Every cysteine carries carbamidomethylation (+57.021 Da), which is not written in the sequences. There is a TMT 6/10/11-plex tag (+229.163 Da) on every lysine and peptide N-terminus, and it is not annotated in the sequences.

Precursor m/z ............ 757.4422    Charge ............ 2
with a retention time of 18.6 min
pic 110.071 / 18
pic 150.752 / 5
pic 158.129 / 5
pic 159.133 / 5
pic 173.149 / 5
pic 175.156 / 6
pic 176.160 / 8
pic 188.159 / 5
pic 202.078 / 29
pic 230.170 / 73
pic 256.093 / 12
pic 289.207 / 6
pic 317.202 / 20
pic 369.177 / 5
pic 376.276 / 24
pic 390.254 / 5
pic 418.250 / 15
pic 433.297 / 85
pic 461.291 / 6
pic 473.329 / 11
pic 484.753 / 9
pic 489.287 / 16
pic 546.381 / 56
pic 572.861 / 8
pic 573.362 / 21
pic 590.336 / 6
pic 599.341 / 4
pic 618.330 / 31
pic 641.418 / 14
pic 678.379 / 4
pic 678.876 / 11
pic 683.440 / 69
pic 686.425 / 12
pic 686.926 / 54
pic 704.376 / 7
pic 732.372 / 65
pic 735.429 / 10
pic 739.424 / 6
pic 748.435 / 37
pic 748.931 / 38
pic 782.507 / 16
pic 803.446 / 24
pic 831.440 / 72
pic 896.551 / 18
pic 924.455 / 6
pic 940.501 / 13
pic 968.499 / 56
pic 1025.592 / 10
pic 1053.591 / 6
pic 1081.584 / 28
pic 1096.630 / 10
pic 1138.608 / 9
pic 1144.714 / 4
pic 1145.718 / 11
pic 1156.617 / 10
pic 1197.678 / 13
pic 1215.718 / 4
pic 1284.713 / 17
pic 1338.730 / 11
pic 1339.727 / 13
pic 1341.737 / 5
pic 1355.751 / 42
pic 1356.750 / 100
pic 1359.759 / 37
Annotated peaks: imm. H at 110.07, intact tag at 230.17, a1 at 289.21, b1 at 317.20, y1 at 376.28, a2 at 390.25, b2 at 418.25, y2 at 433.30, a3 at 461.29, b7++ at 484.75, b3 at 489.29, y3 at 546.38, y9-H2O++ at 590.34, y9++ at 599.34, b4 at 618.33, y4 at 683.44, a5 at 704.38, b5 at 732.37, precursor-H2O++ at 748.44, precursor-NH3++ at 748.93, y5 at 782.51, a6 at 803.45, b6 at 831.44, y6 at 896.55, a7 at 940.50, b7 at 968.50, y7 at 1025.59, a8 at 1053.59, b8 at 1081.58, y8 at 1096.63, b9 at 1138.61, y9 at 1197.68
Proposed peptide: STAENVHLGK
Confidence: confident
Calculated monoisotopic mass: 1512.8666 Da; Error: +2.2 ppm; Intensity explained: 64%; Protein: Glycoside hydrolase family 97 protein (EU348_09380, A0A411DLZ4); Measured neutral mass: 1512.870 Da

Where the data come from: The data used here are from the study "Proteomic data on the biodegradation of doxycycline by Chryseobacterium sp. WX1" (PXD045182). The sample under study is from Chryseobacterium sp. P567. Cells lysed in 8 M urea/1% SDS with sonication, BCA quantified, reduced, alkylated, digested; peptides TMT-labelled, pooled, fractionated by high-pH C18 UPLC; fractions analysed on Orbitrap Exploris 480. The sample: strain: WX1; material: cells; time: 24 h; medium: doxycycline degradation medium. Cleavage enzyme: trypsin. Instrument: Orbitrap Exploris 480, HCD.